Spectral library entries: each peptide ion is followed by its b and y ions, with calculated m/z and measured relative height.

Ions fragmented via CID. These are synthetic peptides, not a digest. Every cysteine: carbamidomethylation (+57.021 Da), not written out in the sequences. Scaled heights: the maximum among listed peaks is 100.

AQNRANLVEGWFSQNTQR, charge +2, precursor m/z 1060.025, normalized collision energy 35
303.178	1	y2
404.225	2	y3
470.247	8	b4
518.268	3	y4
541.284	3	b5
646.327	6	y5
655.327	7	b6
733.359	11	y6
737.365	2	b13^2
768.411	7	b7
789.887	2	y13^2
801.395	1	b14^2
858.416	2	b15^2
867.480	17	b8
880.427	15	y7
903.456	8	y15^2
908.940	1	b16^2
960.477	4	y16^2
972.969	3	b17^2
996.522	100	b9
1024.506	8	y17^2
1053.544	4	b10
1066.506	4	y8
1123.528	98	y9
1239.623	13	b11
1252.571	26	y10
1351.639	17	y11
1386.691	14	b12
1464.723	9	y12
1473.723	4	b13
1578.766	9	y13
1601.782	6	b14
1649.803	14	y14
1715.825	4	b15
1816.873	4	b16
1944.931	8	b17

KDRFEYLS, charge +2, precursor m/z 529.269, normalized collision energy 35
219.134	2	y2
244.129	2	b2
338.674	1	b5^2
382.197	2	y3
400.230	1	b3
420.206	7	b6^2
465.222	1	y7^2
476.748	100	b7^2
511.240	15	y4
676.341	7	b5
814.409	6	y6
839.405	6	b6
929.436	3	y7
952.489	3	b7

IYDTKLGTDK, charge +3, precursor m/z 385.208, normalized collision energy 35
147.113	2	y1
267.150	2	y5^2
277.155	14	b2
311.166	1	b5^2
331.198	2	y6^2
367.708	2	b6^2
392.182	8	b3
420.209	5	y4
439.235	100	y8^2
446.742	2	b8^2
504.256	2	b9^2
520.767	83	y9^2
533.293	12	y5

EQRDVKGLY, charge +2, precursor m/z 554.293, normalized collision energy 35
182.081	29	y1
258.108	15	b2
295.165	5	y2
314.656	2	b5^2
407.214	7	b7^2
414.210	1	b3
425.743	6	y7^2
463.756	30	b8^2
813.421	26	b7
850.478	17	y7
926.505	100	b8

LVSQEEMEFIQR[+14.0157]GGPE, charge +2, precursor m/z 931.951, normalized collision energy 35
302.135	7	y3
359.156	27	y4
428.250	2	b4
523.767	4	y9^2
529.273	68	y5
557.293	19	b5
589.287	5	y10^2
657.331	100	y6
686.336	14	b6
718.330	7	y12^2
752.877	8	b12^2
770.416	66	y7
781.388	19	b13^2
782.359	21	y13^2
809.898	44	b14^2
817.376	40	b7
825.875	69	y14^2
858.425	26	b15^2
875.409	27	y15^2
917.484	100	y8
946.419	13	b8
1046.526	47	y9
1093.487	34	b9
1177.567	19	y10
1206.571	49	b10
1306.610	22	y11
1334.630	23	b11
1435.652	8	y12
1504.746	54	b12
1561.768	9	b13
1563.711	6	y13
1618.789	62	b14
1650.743	6	y14
1715.842	1	b15

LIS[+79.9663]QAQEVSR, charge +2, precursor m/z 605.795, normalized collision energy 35
175.119	4	y1
227.175	28	b2
262.151	47	y2
345.182	3	y6^2
361.219	37	y3
394.174	16	b3
409.212	1	y7^2
490.262	61	y4
492.711	12	y8^2
522.232	5	b4
549.253	51	y9^2
593.269	18	b5
618.321	59	y5
689.358	61	y6
721.328	11	b6
817.416	24	y7
850.371	8	b7
949.439	9	b8
984.415	100	y8
1036.471	3	b9
1097.499	1	y9

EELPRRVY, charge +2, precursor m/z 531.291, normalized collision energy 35
182.081	5	y1
259.092	6	b2
281.150	2	y2
297.180	2	y4^2
345.706	7	y5^2
391.219	21	b6^2
402.248	100	y6^2
437.251	5	y3
440.754	26	b7^2
466.769	66	y7^2
625.330	2	b5
690.405	1	y5
880.500	2	b7

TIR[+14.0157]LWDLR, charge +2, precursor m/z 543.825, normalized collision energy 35
175.119	2	y1
288.203	74	y2
702.393	1	y5
799.446	100	b6
912.530	1	b7

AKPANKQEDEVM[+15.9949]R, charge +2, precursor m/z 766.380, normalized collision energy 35
550.265	11	y4
610.367	4	b6
665.292	2	y5
666.814	100	y11^2
730.862	3	y12^2
794.335	3	y6
867.468	1	b8
922.393	6	y7
982.495	8	b9
1050.488	3	y8
1111.538	2	b10
1164.531	1	y9
1332.621	5	y11